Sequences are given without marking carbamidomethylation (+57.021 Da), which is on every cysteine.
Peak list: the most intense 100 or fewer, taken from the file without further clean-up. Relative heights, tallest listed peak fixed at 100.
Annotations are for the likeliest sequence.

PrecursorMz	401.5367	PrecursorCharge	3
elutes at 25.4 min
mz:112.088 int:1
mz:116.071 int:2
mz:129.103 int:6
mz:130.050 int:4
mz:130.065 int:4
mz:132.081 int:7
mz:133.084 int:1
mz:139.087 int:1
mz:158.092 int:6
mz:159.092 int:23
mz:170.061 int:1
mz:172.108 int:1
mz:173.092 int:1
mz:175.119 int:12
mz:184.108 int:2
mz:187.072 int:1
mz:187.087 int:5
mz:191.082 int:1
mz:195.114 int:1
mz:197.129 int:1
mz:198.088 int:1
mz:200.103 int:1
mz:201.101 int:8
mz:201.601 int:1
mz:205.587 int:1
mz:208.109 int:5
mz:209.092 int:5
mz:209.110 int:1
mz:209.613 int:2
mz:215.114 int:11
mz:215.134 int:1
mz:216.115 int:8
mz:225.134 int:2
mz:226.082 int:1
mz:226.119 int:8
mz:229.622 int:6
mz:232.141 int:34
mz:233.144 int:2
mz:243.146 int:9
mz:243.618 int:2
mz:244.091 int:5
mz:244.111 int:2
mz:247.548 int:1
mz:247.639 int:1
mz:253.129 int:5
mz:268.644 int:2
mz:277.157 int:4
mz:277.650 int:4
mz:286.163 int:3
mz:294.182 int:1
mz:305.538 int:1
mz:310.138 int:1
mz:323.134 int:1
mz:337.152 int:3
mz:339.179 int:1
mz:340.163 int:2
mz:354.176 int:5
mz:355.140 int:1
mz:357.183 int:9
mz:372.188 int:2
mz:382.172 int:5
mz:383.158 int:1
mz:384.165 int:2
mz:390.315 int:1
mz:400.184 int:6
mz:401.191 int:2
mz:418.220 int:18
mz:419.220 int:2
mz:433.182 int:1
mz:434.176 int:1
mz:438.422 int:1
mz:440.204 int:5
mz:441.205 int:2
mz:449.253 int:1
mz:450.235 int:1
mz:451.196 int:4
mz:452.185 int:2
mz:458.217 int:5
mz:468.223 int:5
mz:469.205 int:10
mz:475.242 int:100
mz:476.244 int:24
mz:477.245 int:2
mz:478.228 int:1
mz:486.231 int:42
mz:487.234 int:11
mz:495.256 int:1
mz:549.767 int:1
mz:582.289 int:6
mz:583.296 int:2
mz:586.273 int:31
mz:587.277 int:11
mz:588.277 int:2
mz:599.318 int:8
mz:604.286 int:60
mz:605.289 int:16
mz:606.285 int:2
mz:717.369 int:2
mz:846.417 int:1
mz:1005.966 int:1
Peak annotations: 175.119 is y1, 232.141 is y2, 418.220 is y3, 209.613 is y3^2+, 475.242 is y4, 604.286 is y5, 717.369 is y6, 846.417 is y7, 243.146 is b2, 486.231 is b4, 243.618 is b4^2+, 599.318 is b5, 158.092 is y1-NH3, 215.114 is y2-NH3, 201.101 is y3-NH3^2+, 458.217 is y4-NH3, 586.273 is y5-H2O, 225.134 is b2-H2O, 226.119 is b2-NH3, 339.179 is b3-H2O, 340.163 is b3-NH3, 468.223 is b4-H2O, 469.205 is b4-NH3, 582.289 is b5-NH3, 187.072 is int EG, 226.082 is int NE-H2O, 244.091 is int NE, 354.176 is int KNE-H2O, 372.188 is int KNE, 112.088 is immonium R-NH3, 159.092 is immonium W, 201.601 is y3-NH3^2+ 13C, 233.144 is y2 13C, 419.220 is y3 13C, 476.244 is y4 13C, 477.245 is y4 13C2, 487.234 is b4 13C, 583.296 is b5-NH3 13C, 587.277 is y5-H2O 13C, 588.277 is y5-H2O 13C2, 605.289 is y5 13C
Putative IDs:
1) NKNELEGWGR [99%]
Modifications: none; Chemical formula: C51H79N17O17; Matched intensity: 77%; Protein match: Voltage-dependent L-type calcium channel subunit beta-1 (CACNB1, Q02641); Position in protein: 584-593; Species: Homo sapiens; Order taken from the database: N1-K2

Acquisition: This one is from Homo sapiens. Proteolysis: trypsin. For these spectra the fragmentation method was HCD.